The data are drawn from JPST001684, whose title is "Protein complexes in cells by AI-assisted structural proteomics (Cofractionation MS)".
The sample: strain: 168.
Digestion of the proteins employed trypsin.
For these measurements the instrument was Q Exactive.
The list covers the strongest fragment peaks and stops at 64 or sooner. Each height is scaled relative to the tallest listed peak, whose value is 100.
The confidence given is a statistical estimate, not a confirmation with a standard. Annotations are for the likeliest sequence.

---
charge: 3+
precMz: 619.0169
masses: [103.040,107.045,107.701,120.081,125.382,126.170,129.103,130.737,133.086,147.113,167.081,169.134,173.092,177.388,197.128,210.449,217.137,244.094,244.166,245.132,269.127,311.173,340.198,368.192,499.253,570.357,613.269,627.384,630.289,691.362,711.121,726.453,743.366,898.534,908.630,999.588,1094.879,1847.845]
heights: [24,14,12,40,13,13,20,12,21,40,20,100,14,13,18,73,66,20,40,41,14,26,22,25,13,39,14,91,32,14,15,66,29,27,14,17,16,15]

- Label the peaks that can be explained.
  129.103: y1-H2O, 147.113: y1, 173.092: int TA, 217.137: a2, 244.094: int NE, 245.132: b2, 269.127: int GPN, 311.173: int PNV, 368.192: int VGPN, 570.357: y5, 613.269: b6-NH3, 627.384: y6, 630.289: b6, 726.453: y7, 743.366: b7, 898.534: y9, 999.588: y10

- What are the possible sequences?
  LMNEAALITTAVGPNVLK
Confidence: almost certain
Also possible: none

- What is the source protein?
  Mannitol-1-phosphate 5-dehydrogenase (mtlD, P42957), residues 78 to 95.

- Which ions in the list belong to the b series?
  b2, b6 and b7.

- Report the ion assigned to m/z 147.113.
  m/z: 147.113 | Ion: y1 | Description: the last residue (K), charge 1+

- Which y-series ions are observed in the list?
  y1, y5, y6, y7, y9 and y10.